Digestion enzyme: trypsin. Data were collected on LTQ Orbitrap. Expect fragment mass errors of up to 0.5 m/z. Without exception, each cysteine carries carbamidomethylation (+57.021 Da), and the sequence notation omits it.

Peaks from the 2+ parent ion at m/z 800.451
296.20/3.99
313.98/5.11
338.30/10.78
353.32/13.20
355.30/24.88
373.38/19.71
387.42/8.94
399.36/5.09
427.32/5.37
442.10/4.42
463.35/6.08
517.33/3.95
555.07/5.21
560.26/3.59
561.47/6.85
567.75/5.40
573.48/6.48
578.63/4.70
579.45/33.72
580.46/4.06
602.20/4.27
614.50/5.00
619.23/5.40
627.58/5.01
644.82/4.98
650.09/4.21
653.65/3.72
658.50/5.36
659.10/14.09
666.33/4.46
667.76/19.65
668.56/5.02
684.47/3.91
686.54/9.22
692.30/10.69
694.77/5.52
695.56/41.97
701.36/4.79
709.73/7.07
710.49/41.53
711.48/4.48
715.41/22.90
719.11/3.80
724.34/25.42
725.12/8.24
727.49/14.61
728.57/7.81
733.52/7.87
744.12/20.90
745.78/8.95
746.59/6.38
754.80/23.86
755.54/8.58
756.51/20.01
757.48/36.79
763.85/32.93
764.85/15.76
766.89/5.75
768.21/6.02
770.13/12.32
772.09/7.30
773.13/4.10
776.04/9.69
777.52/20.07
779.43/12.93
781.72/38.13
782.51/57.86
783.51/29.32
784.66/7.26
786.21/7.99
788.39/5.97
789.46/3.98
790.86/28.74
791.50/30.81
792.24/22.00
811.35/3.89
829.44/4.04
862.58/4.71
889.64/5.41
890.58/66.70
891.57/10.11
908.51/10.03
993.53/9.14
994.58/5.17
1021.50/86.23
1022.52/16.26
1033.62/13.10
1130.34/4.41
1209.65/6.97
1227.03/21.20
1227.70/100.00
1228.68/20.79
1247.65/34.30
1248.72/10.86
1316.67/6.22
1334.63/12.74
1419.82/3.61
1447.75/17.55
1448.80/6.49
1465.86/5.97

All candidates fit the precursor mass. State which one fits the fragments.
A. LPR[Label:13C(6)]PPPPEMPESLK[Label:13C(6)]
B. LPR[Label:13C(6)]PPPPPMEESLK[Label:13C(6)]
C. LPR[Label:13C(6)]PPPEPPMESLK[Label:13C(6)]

A, that is, LPR[Label:13C(6)]PPPPEMPESLK[Label:13C(6)]. Counting the matched b and y ions gives 20 for A, 16 for B and 18 for C.

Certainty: 0.99
Explained peaks:
353.32,y3
355.30,b3-18
373.38,b3
517.33,y9^2
561.47,y5-18
579.45,y5
580.46,y5 iso1
614.50,y11^2
686.54,y12-18^2
695.56,y12^2
710.49,y6
711.48,y6 iso1
733.52,a7
744.12,y13^2
791.50,parent-18^2
862.58,a8
890.58,b8
891.57,b8 iso1
1021.50,b9
1022.52,b9 iso1
1033.62,y9
1209.65,y11-18
1227.70,y11
1228.68,y11 iso1
1247.65,b11
1248.72,b11 iso1
1316.67,b12-18
1334.63,b12
1419.82,a13
1447.75,b13
1448.80,b13 iso1